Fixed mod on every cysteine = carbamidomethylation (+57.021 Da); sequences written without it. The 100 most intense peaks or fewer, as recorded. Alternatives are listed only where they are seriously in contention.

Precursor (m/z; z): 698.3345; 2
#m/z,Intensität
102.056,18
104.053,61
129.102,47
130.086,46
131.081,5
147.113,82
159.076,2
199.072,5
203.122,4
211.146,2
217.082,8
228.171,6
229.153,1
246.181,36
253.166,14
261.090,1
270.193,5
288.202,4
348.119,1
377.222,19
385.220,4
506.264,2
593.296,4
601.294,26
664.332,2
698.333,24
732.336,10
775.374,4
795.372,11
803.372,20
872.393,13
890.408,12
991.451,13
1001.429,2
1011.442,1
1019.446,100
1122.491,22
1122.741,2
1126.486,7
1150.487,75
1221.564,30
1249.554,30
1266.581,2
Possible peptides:
1. IRDTDMASEMVK 99%
Modifications: none; Monoisotopic mass: 1394.6534 Da; Mass error: +0.8 ppm; Cleavages seen: 9 of 11; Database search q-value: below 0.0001; Precursor neutral mass: 1394.654 Da
Fragment ions: Imm-E (102.056); Imm-M (104.053); y1-18 (129.102); y1-17 (130.086); internal AS-28 (131.081); y1 (147.113); internal AS (159.076); internal DT-18 (199.072); internal DT (217.082); y2-18 (228.171); y2-17 (229.153); y2 (246.181); b2-17 (253.166); internal EM (261.090); b2 (270.193); y3 (377.222); b3 (385.220); y4 (506.264); y5 (593.296); b5 (601.294); y6 (664.332); precursor(2+) (698.333); b6 (732.336); a7 (775.374); y7 (795.372); b7 (803.372); b8-18 (872.393); b8 (890.408); a9 (991.451); b9-18 (1001.429); y9 (1011.442); b9 (1019.446); a10 (1122.491); y10 (1126.486); b10 (1150.487); a11 (1221.564); b11 (1249.554)

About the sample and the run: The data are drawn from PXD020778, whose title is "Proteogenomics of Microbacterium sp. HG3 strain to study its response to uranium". The biological source of the sample is Microbacterium sp. Conditions of this sample: strain: HG3. Enzyme used for proteolysis: trypsin. Instrument: Q Exactive HF.